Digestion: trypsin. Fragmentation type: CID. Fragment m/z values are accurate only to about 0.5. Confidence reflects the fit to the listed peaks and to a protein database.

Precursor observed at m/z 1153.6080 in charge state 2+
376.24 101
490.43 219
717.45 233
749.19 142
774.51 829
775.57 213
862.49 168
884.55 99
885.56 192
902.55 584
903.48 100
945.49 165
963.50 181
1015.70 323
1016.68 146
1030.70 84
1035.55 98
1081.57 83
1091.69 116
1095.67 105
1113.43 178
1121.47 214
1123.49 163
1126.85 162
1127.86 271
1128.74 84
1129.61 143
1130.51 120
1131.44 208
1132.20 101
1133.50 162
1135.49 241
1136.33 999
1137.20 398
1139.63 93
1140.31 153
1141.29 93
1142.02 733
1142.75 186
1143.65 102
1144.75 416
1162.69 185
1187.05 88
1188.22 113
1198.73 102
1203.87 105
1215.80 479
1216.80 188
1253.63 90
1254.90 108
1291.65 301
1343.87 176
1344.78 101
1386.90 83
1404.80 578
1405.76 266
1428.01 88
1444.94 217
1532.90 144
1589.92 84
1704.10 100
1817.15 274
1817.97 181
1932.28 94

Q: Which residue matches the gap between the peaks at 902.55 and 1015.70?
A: Taking the difference yields 113.15, in agreement with leucine or isoleucine (L/I), residue mass 113.08.

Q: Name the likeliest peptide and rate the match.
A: DVYEELLTQAEIQGNINK[+229.1629]
Certainty: 99%

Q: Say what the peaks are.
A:
- 376.24: y1
- 490.43: y2
- 717.45: y4
- 774.51: y5
- 902.55: y6
- 1015.70: y7
- 1215.80: y9
- 1343.87: y10
- 1444.94: y11
- 862.49: b7
- 963.50: b8
- 1091.69: b9
- 1162.69: b10
- 1291.65: b11
- 1404.80: b12
- 1532.90: b13
- 1589.92: b14
- 884.55: y6-H2O
- 885.56: y6-NH3
- 1198.73: y9-NH3
- 945.49: b8-H2O
- 775.57: y5+i
- 903.48: y6+i
- 1016.68: y7+i
- 1216.80: y9+i
- 1344.78: y10+i
- 1405.76: b12+i